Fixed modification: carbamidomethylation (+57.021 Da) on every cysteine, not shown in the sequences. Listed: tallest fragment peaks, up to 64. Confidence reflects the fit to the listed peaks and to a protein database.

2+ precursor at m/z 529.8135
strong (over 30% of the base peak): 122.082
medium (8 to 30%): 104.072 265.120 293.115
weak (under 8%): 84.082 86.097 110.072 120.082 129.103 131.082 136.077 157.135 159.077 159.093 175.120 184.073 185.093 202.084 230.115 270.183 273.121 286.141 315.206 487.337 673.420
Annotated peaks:
imm. K-NH3 84.082
imm. L/I 86.097
imm. W 159.093
y1 175.120
b2-H2O 184.073
b2 202.084
b3 273.121
y4 487.337
y5 673.420
Candidate sequences:
#1 [+43.0058]-SAALWALKR, low, 40%
Neutral mass: 1057.612 Da

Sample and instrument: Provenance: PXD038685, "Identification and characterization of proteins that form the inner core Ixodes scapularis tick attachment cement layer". Species in the dataset: Ixodes scapularis and Oryctolagus cuniculus. The study identifies proteins forming the inner core layer of Ixodes scapularis attachment cement, aiming to find targets whose disruption would prevent tick feeding. Cement was isolated by laser-capture microdissection from cryosections of rabbit skin biopsies at sites where adult female ticks had been attached for 6 h or 24 h, and proteins were identified by LC-MS/MS, with unfed tick mouthparts used for comparison. The sample: extract: urea protein extract, trypsin digest. The enzyme used for digestion was trypsin. Which instrument? Q Exactive HF.